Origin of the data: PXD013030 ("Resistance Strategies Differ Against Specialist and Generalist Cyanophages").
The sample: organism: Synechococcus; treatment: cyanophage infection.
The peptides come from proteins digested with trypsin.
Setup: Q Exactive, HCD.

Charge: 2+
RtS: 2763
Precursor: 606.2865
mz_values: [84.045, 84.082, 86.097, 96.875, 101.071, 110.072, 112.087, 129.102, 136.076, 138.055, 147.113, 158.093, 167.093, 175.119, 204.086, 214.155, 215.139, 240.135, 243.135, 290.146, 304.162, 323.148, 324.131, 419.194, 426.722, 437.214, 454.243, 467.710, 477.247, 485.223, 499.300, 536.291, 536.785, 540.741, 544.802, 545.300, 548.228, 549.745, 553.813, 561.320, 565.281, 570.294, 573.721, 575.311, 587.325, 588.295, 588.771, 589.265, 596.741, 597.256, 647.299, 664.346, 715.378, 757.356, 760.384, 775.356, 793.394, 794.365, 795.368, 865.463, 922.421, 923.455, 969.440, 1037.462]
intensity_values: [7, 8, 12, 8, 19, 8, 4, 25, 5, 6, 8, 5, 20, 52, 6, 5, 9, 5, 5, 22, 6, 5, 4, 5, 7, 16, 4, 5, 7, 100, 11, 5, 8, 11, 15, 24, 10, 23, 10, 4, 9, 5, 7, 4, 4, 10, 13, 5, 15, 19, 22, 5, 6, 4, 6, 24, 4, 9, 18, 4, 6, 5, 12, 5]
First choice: IEH(+57.02)QVEEDR [90%]
Molecular formula: C49H78N16O20
Theoretical neutral mass: 1210.5578 Da
Precursor error: +0.5 ppm
Matched intensity: 55%
Precursor neutral mass: 1210.558 Da
Residues the ladder does not order: none
Peaks accounted for: Imm-E-H2O (84.045) | Imm-L/I (86.097) | Imm-Q (101.071) | Imm-H (110.072) | Imm-R-NH3 (112.087) | y1-NH3 (158.093) | y1 (175.119) | a2 (215.139) | b2 (243.135) | y2 (290.146) | internal H(+57.02)Q (323.148) | internal EH(+57.02) (324.131) | y3 (419.194) | b3 (437.214) | y7^2 (485.223) | y8-H2O^2 (540.741) | y4 (548.228) | y8^2 (549.745) | b4 (565.281) | y5 (647.299) | b5 (664.346) | y6-H2O (757.356) | y6 (775.356) | b6 (793.394) | b7 (922.421) | y7 (969.440) | b8 (1037.462)